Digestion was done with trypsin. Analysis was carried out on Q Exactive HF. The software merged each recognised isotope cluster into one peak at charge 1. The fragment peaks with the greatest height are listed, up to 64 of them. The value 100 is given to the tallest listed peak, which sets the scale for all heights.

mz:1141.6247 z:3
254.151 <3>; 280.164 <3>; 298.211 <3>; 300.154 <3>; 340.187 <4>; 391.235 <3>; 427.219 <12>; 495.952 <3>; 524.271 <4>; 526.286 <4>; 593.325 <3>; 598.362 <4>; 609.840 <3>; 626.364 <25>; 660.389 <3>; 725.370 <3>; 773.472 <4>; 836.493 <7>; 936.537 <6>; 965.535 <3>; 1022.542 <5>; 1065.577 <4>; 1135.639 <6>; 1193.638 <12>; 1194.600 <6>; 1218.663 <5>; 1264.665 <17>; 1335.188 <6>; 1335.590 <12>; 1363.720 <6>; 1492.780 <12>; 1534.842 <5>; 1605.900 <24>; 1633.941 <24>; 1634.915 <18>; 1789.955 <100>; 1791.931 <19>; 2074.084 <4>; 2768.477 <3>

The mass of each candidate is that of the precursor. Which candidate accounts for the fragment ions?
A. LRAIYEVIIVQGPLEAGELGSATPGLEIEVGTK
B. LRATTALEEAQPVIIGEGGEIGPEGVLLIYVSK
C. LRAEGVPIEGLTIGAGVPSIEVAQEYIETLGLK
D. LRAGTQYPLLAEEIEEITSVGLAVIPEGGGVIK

Option C, LRAEGVPIEGLTIGAGVPSIEVAQEYIETLGLK. The matched b and y ions number 0 for A, 1 for B, 18 for C and 0 for D.

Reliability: 0.90
Marked peaks: 254.151: int GVP | 300.154: int IEG | 340.187: int PIE | 427.219: int PSIE | 526.286: int PSIEV | 598.362: a6 | 609.840: b12-H2O++ | 626.364: b6 | 660.389: y6 | 773.472: y7 | 836.493: b8 | 936.537: y8 | 965.535: b9 | 1022.542: b10 | 1065.577: y9 | 1135.639: b11 | 1193.638: y10 | 1218.663: b12-H2O | 1264.665: y11 | 1363.720: y12 | 1492.780: y13 | 1534.842: b16 | 1605.900: y14 | 1633.941: b17 | 1789.955: y16 | 2074.084: y20